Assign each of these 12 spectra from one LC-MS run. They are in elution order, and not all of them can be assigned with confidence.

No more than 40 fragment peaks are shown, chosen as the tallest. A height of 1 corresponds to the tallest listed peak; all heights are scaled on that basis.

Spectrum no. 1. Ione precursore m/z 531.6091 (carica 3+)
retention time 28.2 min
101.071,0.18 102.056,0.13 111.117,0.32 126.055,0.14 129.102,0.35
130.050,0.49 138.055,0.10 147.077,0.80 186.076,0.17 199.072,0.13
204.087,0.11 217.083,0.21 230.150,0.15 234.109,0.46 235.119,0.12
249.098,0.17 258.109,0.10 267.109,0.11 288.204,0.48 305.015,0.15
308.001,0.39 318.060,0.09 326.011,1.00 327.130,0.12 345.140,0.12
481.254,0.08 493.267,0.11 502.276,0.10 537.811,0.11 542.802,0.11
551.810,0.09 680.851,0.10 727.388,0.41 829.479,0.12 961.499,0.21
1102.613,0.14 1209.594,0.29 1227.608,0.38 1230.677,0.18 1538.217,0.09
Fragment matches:
147.077,y1
234.109,y2
230.150,b2
829.479,b8
502.276,b10^2+
1102.613,b11
551.810,b11^2+
1230.677,b12
130.050,y1-NH3
217.083,y2-NH3
345.140,y3-H2O
493.267,b10-H2O^2+
542.802,b11-H2O^2+
101.071,immonium Q
102.056,immonium E
Rank 1: TKTAKDALSSVQESQ (0.99)
Calculated monoisotopic mass: 1591.8053 Da

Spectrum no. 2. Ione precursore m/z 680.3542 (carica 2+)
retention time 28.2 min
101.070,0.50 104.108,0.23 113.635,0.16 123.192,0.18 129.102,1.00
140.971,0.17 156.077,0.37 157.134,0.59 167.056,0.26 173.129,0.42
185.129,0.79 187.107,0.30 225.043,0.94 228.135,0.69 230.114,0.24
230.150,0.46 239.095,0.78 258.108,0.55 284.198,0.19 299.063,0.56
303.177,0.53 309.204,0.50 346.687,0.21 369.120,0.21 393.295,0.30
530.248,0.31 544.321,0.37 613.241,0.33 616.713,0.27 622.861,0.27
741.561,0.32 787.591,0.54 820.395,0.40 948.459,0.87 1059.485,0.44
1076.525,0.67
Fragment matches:
303.177,y2
544.321,y4
820.395,y6
948.459,y7
1076.525,y8
185.129,b2
284.198,b3
1059.485,y8-NH3
530.248,y8-NH3^2+
157.134,a2
101.070,immonium Q
Rank 1: ALVQQM[Oxidation]EQLRQ (0.95)
Calculated monoisotopic mass: 1358.6976 Da

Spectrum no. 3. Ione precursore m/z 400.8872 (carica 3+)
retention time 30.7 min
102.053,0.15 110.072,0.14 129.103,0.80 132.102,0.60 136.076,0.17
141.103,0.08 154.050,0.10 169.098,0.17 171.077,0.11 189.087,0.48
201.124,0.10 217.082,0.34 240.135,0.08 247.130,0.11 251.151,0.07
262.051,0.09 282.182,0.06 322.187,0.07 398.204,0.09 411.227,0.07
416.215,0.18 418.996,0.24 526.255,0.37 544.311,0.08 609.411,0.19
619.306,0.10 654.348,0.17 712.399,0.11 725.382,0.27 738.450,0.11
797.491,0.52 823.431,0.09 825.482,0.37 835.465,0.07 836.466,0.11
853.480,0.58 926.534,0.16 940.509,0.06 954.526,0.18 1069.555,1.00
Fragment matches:
132.102,y1
247.130,y2
217.082,b2
416.215,b4
544.311,b5
712.399,b7
825.482,b8
954.526,b9
1069.555,b10
398.204,b4-H2O
189.087,a2
797.491,a8
926.534,a9
141.103,int PA-CO
169.098,int PA
282.182,int PAL
411.227,int PALE
526.255,int PALED
Rank 1: SEKAKPALEDL (0.98)
Calculated monoisotopic mass: 1199.6398 Da

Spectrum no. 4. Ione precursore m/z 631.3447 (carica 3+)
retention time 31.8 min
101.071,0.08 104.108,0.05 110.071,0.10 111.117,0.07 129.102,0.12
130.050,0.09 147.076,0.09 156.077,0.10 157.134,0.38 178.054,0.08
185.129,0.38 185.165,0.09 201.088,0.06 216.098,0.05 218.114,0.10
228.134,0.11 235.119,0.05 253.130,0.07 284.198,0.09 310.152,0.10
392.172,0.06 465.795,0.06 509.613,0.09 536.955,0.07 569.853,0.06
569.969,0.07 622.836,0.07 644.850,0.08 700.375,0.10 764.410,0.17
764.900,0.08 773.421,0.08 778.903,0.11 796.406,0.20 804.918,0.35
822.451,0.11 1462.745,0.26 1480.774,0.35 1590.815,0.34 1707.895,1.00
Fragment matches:
156.077,y1
253.130,y2
310.152,y3
1480.774,y12
804.918,y13^2+
1707.895,y14
569.969,y14^3+
185.129,b2
284.198,b3
235.119,y2-H2O
1590.815,y13-H2O
796.406,y13-NH3^2+
157.134,a2
228.134,int VQ
101.071,immonium Q
110.071,immonium H
Rank 1: ALVQQM[Oxidation]EQLRQKLGPH (0.90)
Calculated monoisotopic mass: 1891.0098 Da

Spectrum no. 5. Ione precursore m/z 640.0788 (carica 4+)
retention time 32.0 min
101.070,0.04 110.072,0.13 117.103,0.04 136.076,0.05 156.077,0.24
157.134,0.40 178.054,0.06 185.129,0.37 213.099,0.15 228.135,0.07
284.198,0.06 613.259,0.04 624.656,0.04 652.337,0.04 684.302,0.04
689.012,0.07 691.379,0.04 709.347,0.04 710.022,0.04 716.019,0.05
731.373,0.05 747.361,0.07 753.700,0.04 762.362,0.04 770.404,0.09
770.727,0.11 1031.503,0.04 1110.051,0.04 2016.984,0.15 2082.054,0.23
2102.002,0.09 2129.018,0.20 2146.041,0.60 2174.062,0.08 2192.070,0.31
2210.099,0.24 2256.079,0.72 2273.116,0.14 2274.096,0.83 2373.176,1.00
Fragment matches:
156.077,y1
213.099,y2
613.259,y6
684.302,y7
2146.041,y19
716.019,y19^3+
2274.096,y20
2373.176,y21
185.129,b2
284.198,b3
2082.054,y19-CH4SO
2129.018,y19-NH3
2210.099,y20-CH4SO
157.134,a2
228.135,int VQ
101.070,immonium Q
110.072,immonium H
Rank 1: ALVQQM[Oxidation]EQLRQKLGPHAGDVEGH (0.90)
Calculated monoisotopic mass: 2556.2867 Da

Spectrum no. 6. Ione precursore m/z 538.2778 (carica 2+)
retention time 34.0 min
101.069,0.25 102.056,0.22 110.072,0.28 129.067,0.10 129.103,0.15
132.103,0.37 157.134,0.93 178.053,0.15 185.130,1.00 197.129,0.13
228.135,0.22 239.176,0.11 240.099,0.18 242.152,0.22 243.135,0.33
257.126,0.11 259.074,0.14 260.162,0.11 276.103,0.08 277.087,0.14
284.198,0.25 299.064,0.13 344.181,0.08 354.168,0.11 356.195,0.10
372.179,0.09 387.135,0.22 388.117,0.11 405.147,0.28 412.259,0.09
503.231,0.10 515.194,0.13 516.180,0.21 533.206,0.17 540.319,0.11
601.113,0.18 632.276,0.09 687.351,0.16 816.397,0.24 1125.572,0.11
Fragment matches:
132.103,y1
260.162,y2
185.130,b2
284.198,b3
412.259,b4
540.319,b5
687.351,b6
816.397,b7
242.152,y2-H2O
243.135,y2-NH3
372.179,y3-NH3
157.134,a2
228.135,int VQ
257.126,int QQ
259.074,int M[Oxidation]E-H2O
276.103,int QM[Oxidation]
277.087,int M[Oxidation]E
356.195,int VQQ
387.135,int QM[Oxidation]E-H2O
405.147,int QM[Oxidation]E
503.231,int VQQM[Oxidation]
533.206,int QQM[Oxidation]E
102.056,immonium E
Rank 1: ALVQQM[Oxidation]EQL (0.98)
Calculated monoisotopic mass: 1074.5379 Da

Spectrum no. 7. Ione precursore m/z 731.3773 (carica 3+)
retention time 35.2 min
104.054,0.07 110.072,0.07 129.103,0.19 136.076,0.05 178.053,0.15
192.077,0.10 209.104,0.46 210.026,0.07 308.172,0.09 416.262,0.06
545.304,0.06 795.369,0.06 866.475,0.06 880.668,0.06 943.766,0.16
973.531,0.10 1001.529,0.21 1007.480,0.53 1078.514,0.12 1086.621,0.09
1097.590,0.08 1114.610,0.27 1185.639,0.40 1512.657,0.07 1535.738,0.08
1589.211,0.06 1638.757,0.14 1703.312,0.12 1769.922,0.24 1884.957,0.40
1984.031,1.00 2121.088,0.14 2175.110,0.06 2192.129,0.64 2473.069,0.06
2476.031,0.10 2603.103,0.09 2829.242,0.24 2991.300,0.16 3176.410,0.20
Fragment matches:
416.262,y3
545.304,y4
1007.480,y8
1078.514,y9
1769.922,y15
1884.957,y16
1984.031,y17
2121.088,y18
209.104,b2
308.172,b3
1001.529,b9
1114.610,b10
1185.639,b11
1097.590,b10-NH3
973.531,a9
1086.621,a10
2192.129,precursor
110.072,immonium H
136.076,immonium Y
Rank 1: AHVDALRTHLAPYSDELRQ (0.99)
Calculated monoisotopic mass: 2191.1134 Da

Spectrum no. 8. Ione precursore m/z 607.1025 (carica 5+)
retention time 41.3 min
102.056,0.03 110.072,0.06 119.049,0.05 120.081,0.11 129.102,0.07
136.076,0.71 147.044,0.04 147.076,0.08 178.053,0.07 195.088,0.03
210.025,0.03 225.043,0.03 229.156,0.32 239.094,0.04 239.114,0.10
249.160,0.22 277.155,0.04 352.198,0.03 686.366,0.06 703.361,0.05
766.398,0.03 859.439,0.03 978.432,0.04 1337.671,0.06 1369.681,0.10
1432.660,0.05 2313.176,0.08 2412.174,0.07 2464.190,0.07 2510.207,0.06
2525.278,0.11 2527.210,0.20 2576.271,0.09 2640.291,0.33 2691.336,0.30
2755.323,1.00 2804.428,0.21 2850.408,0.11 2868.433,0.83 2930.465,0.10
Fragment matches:
229.156,y2
2525.278,y19
2640.291,y20
2755.323,y21
2868.433,y22
277.155,b2
1337.671,b20^2+
2691.336,y21-CH4SO
1369.681,y21-NH3^2+
2804.428,y22-CH4SO
2850.408,y22-H2O
249.160,a2
102.056,immonium E
120.081,immonium F
136.076,immonium Y
Rank 1: YLDDFQKKWQEEM[Oxidation]ELYRQKVEPL (0.90)
Calculated monoisotopic mass: 3030.4797 Da

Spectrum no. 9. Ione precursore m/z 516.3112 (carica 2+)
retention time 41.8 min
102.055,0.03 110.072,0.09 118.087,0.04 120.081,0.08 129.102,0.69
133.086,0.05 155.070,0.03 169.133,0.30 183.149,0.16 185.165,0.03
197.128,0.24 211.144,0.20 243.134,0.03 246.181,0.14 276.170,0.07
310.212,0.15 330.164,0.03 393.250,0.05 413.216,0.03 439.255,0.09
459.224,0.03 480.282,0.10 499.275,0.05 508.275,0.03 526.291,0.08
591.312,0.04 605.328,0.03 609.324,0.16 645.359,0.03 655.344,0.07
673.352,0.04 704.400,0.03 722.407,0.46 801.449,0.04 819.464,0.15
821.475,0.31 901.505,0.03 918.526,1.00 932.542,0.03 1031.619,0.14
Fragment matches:
118.087,y1
246.181,y2
393.250,y3
480.282,y4
609.324,y5
722.407,y6
821.475,y7
918.526,y8
211.144,b2
310.212,b3
591.312,y5-H2O
704.400,y6-H2O
901.505,y8-NH3
183.149,a2
1031.619,precursor
169.133,int PV-CO
197.128,int PV
243.134,int LE
276.170,int FK
330.164,int LES
439.255,int PVLE
673.352,int PVLESF
102.055,immonium E
120.081,immonium F
Rank 1: LPVLESFKV (0.99)
Calculated monoisotopic mass: 1030.6063 Da

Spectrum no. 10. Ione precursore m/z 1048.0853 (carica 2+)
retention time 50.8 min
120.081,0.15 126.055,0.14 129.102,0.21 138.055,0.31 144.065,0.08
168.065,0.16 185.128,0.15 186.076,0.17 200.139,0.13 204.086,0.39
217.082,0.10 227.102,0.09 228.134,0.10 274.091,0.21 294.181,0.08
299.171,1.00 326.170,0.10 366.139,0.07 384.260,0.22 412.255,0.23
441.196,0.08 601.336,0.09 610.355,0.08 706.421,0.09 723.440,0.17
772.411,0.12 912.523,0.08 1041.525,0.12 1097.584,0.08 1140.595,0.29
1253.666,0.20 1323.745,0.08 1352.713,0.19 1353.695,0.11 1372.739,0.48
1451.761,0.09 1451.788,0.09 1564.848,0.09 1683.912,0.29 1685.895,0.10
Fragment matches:
772.411,y7
1372.739,y12
1683.912,y15
185.128,b2
299.171,b3
412.255,b4
610.355,b6
723.440,b7
384.260,a4
200.139,int LN-CO
227.102,int PE
228.134,int LN
326.170,int PEV
441.196,int PEVD
601.336,int PEVKF
120.081,immonium F
Rank 1: ALNLPTLPEVKFPEVDVLT (0.90)
Calculated monoisotopic mass: 2094.1613 Da

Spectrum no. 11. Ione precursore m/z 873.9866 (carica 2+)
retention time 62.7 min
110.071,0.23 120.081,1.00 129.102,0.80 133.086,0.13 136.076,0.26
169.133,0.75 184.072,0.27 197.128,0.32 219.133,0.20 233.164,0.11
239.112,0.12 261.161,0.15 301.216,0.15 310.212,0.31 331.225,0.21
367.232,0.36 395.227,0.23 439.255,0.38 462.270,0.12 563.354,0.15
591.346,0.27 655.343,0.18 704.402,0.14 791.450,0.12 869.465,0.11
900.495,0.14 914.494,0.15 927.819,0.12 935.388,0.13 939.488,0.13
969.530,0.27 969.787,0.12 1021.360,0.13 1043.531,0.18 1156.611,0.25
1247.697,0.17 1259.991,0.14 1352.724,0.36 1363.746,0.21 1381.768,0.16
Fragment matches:
219.133,y2
914.494,y8
1043.531,y9
1156.611,y10
1352.724,y12
395.227,b4
591.346,b6
1381.768,b13
1363.746,b13-H2O
367.232,a4
563.354,a6
310.212,int LPV
439.255,int PVLE
462.270,int SFKV
120.081,immonium F
Rank 1: [Gln->pyro-Glu]-QGLLPVLESFKVSFLS (0.90)
Calculated monoisotopic mass: 1745.9604 Da

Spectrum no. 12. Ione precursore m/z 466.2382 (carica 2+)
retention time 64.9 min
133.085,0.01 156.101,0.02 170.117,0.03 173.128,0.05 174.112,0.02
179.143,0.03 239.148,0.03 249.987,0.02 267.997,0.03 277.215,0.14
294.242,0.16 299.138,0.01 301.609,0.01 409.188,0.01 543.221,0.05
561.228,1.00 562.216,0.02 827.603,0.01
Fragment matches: -
Rank 1: no peptide assigned

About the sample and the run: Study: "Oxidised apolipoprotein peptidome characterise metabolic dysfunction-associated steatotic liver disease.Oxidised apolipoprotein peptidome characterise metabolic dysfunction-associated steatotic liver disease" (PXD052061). The sample material stems from Homo sapiens. Serum from patients with biopsy-confirmed metabolic dysfunction-associated steatotic liver disease (MASLD) and matched healthy controls was profiled by untargeted low molecular weight proteomics and peptidomics. The goal was to find circulating peptides, especially oxidised apolipoprotein fragments, that distinguish MASLD from controls and relate to disease stage and metabolic features. The sample: material: serum. No protease was used to prepare these peptides. These spectra were measured on Q Exactive.